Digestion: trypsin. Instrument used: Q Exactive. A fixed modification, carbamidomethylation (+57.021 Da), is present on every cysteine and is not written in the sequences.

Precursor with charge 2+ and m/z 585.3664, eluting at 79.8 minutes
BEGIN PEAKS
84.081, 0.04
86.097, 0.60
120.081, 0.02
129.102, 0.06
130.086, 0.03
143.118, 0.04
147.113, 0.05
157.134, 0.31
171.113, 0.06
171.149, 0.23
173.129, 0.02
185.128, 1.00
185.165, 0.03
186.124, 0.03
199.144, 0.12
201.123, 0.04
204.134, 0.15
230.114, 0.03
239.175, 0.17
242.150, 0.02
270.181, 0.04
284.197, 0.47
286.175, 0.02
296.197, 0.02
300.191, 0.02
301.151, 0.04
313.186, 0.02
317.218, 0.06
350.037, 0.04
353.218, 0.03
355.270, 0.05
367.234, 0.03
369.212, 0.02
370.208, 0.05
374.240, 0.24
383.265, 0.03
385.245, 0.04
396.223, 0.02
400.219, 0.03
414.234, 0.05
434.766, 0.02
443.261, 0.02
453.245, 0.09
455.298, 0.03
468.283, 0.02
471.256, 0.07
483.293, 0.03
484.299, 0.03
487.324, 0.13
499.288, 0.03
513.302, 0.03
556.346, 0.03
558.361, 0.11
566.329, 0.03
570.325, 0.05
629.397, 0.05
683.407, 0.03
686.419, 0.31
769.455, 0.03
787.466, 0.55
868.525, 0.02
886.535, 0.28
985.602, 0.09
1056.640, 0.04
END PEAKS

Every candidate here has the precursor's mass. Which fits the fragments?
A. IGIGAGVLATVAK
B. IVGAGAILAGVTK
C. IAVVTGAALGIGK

Option C: IAVVTGAALGIGK. The b and y ion matches total 6 for A, 3 for B and 16 for C.

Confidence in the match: very strong
Fragment annotation: 84.081 = immonium K-NH3 | 86.097 = immonium L/I | 129.102 = y1-H2O | 130.086 = y1-NH3 | 143.118 = internal AV-CO | 147.113 = y1 | 157.134 = a2 | 171.113 = internal AV | 171.149 = internal VV-CO | 173.129 = internal VT-CO | 185.128 = b2 | 186.124 = y2-H2O | 199.144 = internal VV | 201.123 = internal VT | 204.134 = y2 | 230.114 = internal TGA | 242.150 = internal ALG | 270.181 = internal AVV | 284.197 = b3 | 300.191 = y3-NH3 | 301.151 = internal TGAA | 313.186 = internal GAAL | 317.218 = y3 | 355.270 = a4 | 374.240 = y4 | 383.265 = b4 | 434.766 = y10-H2O++ | 484.299 = y11-H2O++ | 487.324 = y5 | 558.361 = y6 | 629.397 = y7 | 683.407 = b8 | 686.419 = y8 | 769.455 = y9-H2O | 787.466 = y9 | 868.525 = y10-H2O | 886.535 = y10 | 985.602 = y11 | 1056.640 = y12